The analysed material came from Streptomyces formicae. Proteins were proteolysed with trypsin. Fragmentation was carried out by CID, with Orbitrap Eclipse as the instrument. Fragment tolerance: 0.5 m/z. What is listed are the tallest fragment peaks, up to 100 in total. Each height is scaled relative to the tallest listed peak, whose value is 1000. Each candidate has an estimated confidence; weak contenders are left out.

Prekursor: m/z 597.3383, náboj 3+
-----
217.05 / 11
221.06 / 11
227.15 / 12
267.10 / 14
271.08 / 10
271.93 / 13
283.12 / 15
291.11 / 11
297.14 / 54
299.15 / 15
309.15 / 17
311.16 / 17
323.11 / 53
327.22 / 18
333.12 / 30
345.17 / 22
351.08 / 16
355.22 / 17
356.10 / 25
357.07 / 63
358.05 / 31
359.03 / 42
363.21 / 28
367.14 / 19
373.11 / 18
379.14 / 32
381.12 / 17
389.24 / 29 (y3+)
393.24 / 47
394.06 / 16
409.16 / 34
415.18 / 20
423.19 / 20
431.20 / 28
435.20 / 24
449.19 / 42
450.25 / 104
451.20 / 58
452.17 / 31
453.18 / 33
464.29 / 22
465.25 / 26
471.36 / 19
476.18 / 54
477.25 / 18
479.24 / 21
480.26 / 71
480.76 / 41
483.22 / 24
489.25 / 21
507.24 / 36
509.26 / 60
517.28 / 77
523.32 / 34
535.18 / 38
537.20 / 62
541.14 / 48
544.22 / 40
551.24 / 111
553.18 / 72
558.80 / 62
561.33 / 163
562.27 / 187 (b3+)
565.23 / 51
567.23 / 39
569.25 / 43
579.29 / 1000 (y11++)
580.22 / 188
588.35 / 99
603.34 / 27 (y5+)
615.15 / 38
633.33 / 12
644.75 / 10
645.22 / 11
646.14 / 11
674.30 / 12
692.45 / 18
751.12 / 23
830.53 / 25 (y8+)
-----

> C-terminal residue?
R = arginine.

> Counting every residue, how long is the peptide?
Length: 15 residues.

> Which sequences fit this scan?
[TMTpro]-EAGAEVVGVATIVDR
Certainty: high, 99%

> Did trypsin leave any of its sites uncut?
No missed cleavages.

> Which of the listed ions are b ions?
b3.

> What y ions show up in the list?
y3, y5, y8 and y11.

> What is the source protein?
Orotate phosphoribosyltransferase (pyrE, A0A291QC38), residues 140 to 154.